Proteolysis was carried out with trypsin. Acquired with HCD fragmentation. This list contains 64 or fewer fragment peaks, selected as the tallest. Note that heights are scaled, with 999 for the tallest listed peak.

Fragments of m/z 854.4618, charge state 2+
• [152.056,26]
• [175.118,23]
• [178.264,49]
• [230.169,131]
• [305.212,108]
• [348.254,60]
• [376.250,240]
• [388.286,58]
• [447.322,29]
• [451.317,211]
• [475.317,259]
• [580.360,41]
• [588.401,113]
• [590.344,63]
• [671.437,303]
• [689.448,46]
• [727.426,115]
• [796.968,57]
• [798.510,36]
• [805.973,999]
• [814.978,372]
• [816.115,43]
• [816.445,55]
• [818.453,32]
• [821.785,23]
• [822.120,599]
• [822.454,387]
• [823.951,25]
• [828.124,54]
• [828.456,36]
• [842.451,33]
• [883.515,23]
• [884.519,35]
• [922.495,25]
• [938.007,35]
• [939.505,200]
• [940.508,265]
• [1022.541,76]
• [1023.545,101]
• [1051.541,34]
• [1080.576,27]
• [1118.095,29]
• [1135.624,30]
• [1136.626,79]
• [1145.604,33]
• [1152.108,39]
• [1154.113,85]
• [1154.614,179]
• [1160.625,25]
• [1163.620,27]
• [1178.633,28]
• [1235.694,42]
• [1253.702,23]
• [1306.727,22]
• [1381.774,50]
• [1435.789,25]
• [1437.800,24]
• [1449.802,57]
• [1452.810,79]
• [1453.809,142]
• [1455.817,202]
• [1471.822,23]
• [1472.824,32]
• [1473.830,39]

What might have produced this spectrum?
1. [TMTpro]-AVIT[Phospho]PDFEK[TMTpro] (confidence 99%)

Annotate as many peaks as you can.
671.437 is b4-H3PO4, 475.317 is b2, 376.250 is b1, 451.317 is y1, 939.505 is y5, 727.426 is y3, 588.401 is b3, 305.212 is whole tag, 1022.541 is y6-H3PO4, 348.254 is a1, 580.360 is y2, 842.451 is y4, 1135.624 is y7-H3PO4, 447.322 is a2, 883.515 is b6-H3PO4

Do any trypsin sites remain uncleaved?
None present.

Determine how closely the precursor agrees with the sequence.
The m/z should be 854.4643 in theory, so the error is -3.0 ppm.

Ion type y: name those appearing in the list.
y1, y2, y3, y4 and y5.

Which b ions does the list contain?
b1, b2 and b3.